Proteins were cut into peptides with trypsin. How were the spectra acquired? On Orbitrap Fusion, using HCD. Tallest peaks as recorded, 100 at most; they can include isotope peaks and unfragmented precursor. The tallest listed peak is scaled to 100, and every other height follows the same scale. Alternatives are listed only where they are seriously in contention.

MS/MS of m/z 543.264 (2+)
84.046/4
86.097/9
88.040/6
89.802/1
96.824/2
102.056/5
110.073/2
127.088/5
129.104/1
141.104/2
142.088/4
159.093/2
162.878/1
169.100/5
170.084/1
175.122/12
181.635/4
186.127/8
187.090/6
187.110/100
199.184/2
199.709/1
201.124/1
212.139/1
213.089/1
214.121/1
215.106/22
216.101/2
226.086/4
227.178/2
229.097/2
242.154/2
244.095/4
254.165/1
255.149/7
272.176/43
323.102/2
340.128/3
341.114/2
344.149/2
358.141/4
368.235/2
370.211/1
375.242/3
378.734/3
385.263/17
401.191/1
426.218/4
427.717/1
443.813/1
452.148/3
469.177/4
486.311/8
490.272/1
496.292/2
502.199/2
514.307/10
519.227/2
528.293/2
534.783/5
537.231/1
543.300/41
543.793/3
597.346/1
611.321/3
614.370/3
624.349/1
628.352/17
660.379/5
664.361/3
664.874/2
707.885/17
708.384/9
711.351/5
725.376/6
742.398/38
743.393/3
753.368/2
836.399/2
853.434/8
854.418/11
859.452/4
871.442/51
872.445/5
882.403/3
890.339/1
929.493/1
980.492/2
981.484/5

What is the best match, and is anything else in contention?
1) DVENNELPR - high, 99%

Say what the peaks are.
84.046 = immonium E-H2O | 86.097 = immonium L/I | 88.040 = a1 | 102.056 = immonium E | 175.122 = y1 | 187.110 = a2 | 215.106 = b2 | 216.101 = EN-CO internal | 226.086 = EN-H2O internal | 229.097 = NN internal | 244.095 = EN internal | 254.165 = y2-H2O | 255.149 = y2-NH3 | 272.176 = y2 | 340.128 = ENN-H2O internal | 344.149 = b3 | 358.141 = ENN internal | 368.235 = y3-NH3 | 385.263 = y3 | 496.292 = y4-H2O | 514.307 = y4 | 611.321 = y5-NH3 | 628.352 = y5 | 725.376 = y6-NH3 | 742.398 = y6 | 853.434 = y7-H2O | 854.418 = y7-NH3 | 871.442 = y7 | 872.445 = y7 isotope